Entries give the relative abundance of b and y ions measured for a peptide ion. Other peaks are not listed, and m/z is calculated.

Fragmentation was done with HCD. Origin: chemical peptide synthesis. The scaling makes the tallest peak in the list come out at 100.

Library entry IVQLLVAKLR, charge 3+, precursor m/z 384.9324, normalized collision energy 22
- mz: 175.119 intensity: 3 id: y(1)
- mz: 213.160 intensity: 22 id: b(2)
- mz: 244.171 intensity: 1 id: y(4)^2
- mz: 288.203 intensity: 3 id: y(2)
- mz: 293.705 intensity: 4 id: y(5)^2
- mz: 341.218 intensity: 7 id: b(3)
- mz: 350.247 intensity: 5 id: y(6)^2
- mz: 406.789 intensity: 16 id: y(7)^2
- mz: 416.298 intensity: 5 id: y(3)
- mz: 454.302 intensity: 4 id: b(4)
- mz: 470.819 intensity: 100 id: y(8)^2
- mz: 487.335 intensity: 17 id: y(4)
- mz: 520.353 intensity: 85 id: y(9)^2
- mz: 567.386 intensity: 1 id: b(5)
- mz: 586.404 intensity: 16 id: y(5)
- mz: 699.488 intensity: 19 id: y(6)
- mz: 812.572 intensity: 10 id: y(7)

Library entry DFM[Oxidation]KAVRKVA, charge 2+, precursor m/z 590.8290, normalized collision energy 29
- mz: 189.123 intensity: 5 id: y(2)
- mz: 263.103 intensity: 16 id: b(2)
- mz: 317.218 intensity: 5 id: y(3)
- mz: 386.264 intensity: 7 id: y(7)^2
- mz: 410.138 intensity: 20 id: b(3)
- mz: 459.781 intensity: 45 id: y(8)^2
- mz: 473.319 intensity: 20 id: y(4)
- mz: 496.771 intensity: 33 id: b(8)^2
- mz: 533.315 intensity: 64 id: y(9)^2
- mz: 546.305 intensity: 100 id: b(9)^2
- mz: 572.388 intensity: 27 id: y(5)
- mz: 609.270 intensity: 7 id: b(5)
- mz: 643.425 intensity: 64 id: y(6)
- mz: 708.339 intensity: 4 id: b(6)
- mz: 771.520 intensity: 42 id: y(7)
- mz: 864.440 intensity: 4 id: b(7)
- mz: 918.555 intensity: 5 id: y(8)
- mz: 992.535 intensity: 2 id: b(8)

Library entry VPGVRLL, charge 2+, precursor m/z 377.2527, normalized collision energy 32
- mz: 132.102 intensity: 1 id: y(1)
- mz: 197.128 intensity: 2 id: b(2)
- mz: 254.150 intensity: 1 id: b(3)
- mz: 327.719 intensity: 87 id: y(6)^2
- mz: 401.287 intensity: 3 id: y(3)
- mz: 500.355 intensity: 11 id: y(4)
- mz: 557.377 intensity: 100 id: y(5)
- mz: 654.430 intensity: 45 id: y(6)

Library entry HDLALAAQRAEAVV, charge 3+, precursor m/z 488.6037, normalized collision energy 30
- mz: 118.086 intensity: 33 id: y(1)
- mz: 217.155 intensity: 8 id: y(2)
- mz: 253.093 intensity: 21 id: b(2)
- mz: 288.192 intensity: 2 id: y(3)
- mz: 311.171 intensity: 1 id: b(6)^2
- mz: 366.177 intensity: 7 id: b(3)
- mz: 437.214 intensity: 12 id: b(4)
- mz: 488.770 intensity: 7 id: b(9)^2
- mz: 524.288 intensity: 6 id: b(10)^2
- mz: 550.298 intensity: 9 id: b(5)
- mz: 588.810 intensity: 44 id: b(11)^2
- mz: 621.336 intensity: 6 id: b(6)
- mz: 624.328 intensity: 100 id: b(12)^2
- mz: 673.862 intensity: 17 id: b(13)^2
- mz: 692.373 intensity: 2 id: b(7)
- mz: 772.431 intensity: 2 id: y(7)
- mz: 820.431 intensity: 2 id: b(8)
- mz: 843.468 intensity: 2 id: y(8)
- mz: 1247.649 intensity: 3 id: b(12)

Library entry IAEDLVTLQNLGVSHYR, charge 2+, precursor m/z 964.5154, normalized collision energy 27
- mz: 175.119 intensity: 17 id: y(1)
- mz: 185.128 intensity: 9 id: b(2)
- mz: 314.171 intensity: 6 id: b(3)
- mz: 338.182 intensity: 11 id: y(2)
- mz: 429.198 intensity: 33 id: b(4)
- mz: 475.241 intensity: 11 id: y(3)
- mz: 542.282 intensity: 22 id: b(5)
- mz: 562.273 intensity: 39 id: y(4)
- mz: 641.350 intensity: 17 id: b(6)
- mz: 644.344 intensity: 10 id: y(11)^2
- mz: 661.342 intensity: 6 id: y(5)
- mz: 718.363 intensity: 46 id: y(6)
- mz: 742.398 intensity: 5 id: b(7)
- mz: 750.420 intensity: 11 id: y(13)^2
- mz: 807.934 intensity: 8 id: y(14)^2
- mz: 831.447 intensity: 13 id: y(7)
- mz: 855.482 intensity: 6 id: b(8)
- mz: 872.455 intensity: 13 id: y(15)^2
- mz: 945.490 intensity: 38 id: y(8)
- mz: 983.541 intensity: 5 id: b(9)
- mz: 1073.549 intensity: 57 id: y(9)
- mz: 1186.633 intensity: 33 id: y(10)
- mz: 1287.680 intensity: 100 id: y(11)
- mz: 1386.749 intensity: 30 id: y(12)
- mz: 1499.833 intensity: 6 id: y(13)

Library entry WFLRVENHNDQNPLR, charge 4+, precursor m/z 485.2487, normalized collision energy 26
- mz: 175.119 intensity: 9 id: y(1)
- mz: 193.132 intensity: 11 id: y(3)^2
- mz: 288.203 intensity: 6 id: y(2)
- mz: 334.155 intensity: 2 id: b(2)
- mz: 385.256 intensity: 43 id: y(3)
- mz: 437.879 intensity: 6 id: b(10)^3
- mz: 480.565 intensity: 2 id: b(11)^3
- mz: 499.299 intensity: 19 id: y(4)
- mz: 535.613 intensity: 42 id: y(13)^3
- mz: 554.268 intensity: 4 id: y(9)^2
- mz: 584.636 intensity: 100 id: y(14)^3
- mz: 627.357 intensity: 11 id: y(5)
- mz: 656.315 intensity: 9 id: b(10)^2
- mz: 720.344 intensity: 11 id: b(11)^2
- mz: 742.384 intensity: 8 id: y(6)
- mz: 777.366 intensity: 6 id: b(12)^2
- mz: 856.427 intensity: 4 id: y(7)

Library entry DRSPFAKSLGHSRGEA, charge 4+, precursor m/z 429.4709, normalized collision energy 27
- mz: 272.135 intensity: 5 id: b(2)
- mz: 328.659 intensity: 23 id: y(6)^2
- mz: 337.666 intensity: 5 id: b(6)^2
- mz: 347.853 intensity: 18 id: y(10)^3
- mz: 357.170 intensity: 15 id: y(7)^2
- mz: 359.167 intensity: 46 id: b(3)
- mz: 371.532 intensity: 23 id: y(11)^3
- mz: 399.544 intensity: 29 id: b(11)^3
- mz: 413.712 intensity: 11 id: y(8)^2
- mz: 432.220 intensity: 7 id: y(4)
- mz: 452.905 intensity: 5 id: y(13)^3
- mz: 456.220 intensity: 10 id: b(4)
- mz: 457.228 intensity: 66 id: y(9)^2
- mz: 481.916 intensity: 8 id: y(14)^3
- mz: 499.595 intensity: 6 id: b(14)^3
- mz: 519.252 intensity: 81 id: y(5)
- mz: 521.275 intensity: 85 id: y(10)^2
- mz: 530.283 intensity: 19 id: b(10)^2
- mz: 542.610 intensity: 42 id: b(15)^3
- mz: 556.794 intensity: 100 id: y(11)^2
- mz: 603.289 intensity: 45 id: b(5)
- mz: 630.328 intensity: 16 id: y(12)^2
- mz: 656.311 intensity: 6 id: y(6)
- mz: 674.326 intensity: 39 id: b(6)
- mz: 713.333 intensity: 16 id: y(7)
- mz: 802.421 intensity: 5 id: b(7)
- mz: 826.417 intensity: 6 id: y(8)
- mz: 913.449 intensity: 12 id: y(9)

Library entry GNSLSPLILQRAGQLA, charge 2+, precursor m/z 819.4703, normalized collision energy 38
- mz: 172.072 intensity: 26 id: b(2)
- mz: 203.139 intensity: 4 id: y(2)
- mz: 259.104 intensity: 41 id: b(3)
- mz: 372.188 intensity: 2 id: b(4)
- mz: 459.220 intensity: 3 id: b(5)
- mz: 615.357 intensity: 13 id: y(6)
- mz: 654.375 intensity: 5 id: b(13)^2
- mz: 743.416 intensity: 19 id: y(7)
- mz: 856.500 intensity: 49 id: y(8)
- mz: 969.584 intensity: 29 id: y(9)
- mz: 1082.668 intensity: 11 id: y(10)
- mz: 1179.721 intensity: 100 id: y(11)
- mz: 1266.753 intensity: 38 id: y(12)
- mz: 1379.837 intensity: 3 id: y(13)

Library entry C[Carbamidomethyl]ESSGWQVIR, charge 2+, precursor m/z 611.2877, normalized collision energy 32
- mz: 175.119 intensity: 15 id: y(1)
- mz: 288.203 intensity: 13 id: y(2)
- mz: 290.081 intensity: 35 id: b(2)
- mz: 377.113 intensity: 15 id: b(3)
- mz: 387.271 intensity: 12 id: y(3)
- mz: 515.330 intensity: 19 id: y(4)
- mz: 701.409 intensity: 12 id: y(5)
- mz: 758.431 intensity: 33 id: y(6)
- mz: 845.463 intensity: 35 id: y(7)
- mz: 932.495 intensity: 100 id: y(8)
- mz: 1061.537 intensity: 10 id: y(9)

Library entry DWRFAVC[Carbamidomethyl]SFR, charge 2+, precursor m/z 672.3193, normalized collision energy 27
- mz: 175.119 intensity: 2 id: y(1)
- mz: 458.215 intensity: 1 id: b(3)
- mz: 521.766 intensity: 1 id: y(8)^2
- mz: 614.806 intensity: 100 id: y(9)^2
- mz: 739.356 intensity: 1 id: y(6)
- mz: 886.424 intensity: 2 id: y(7)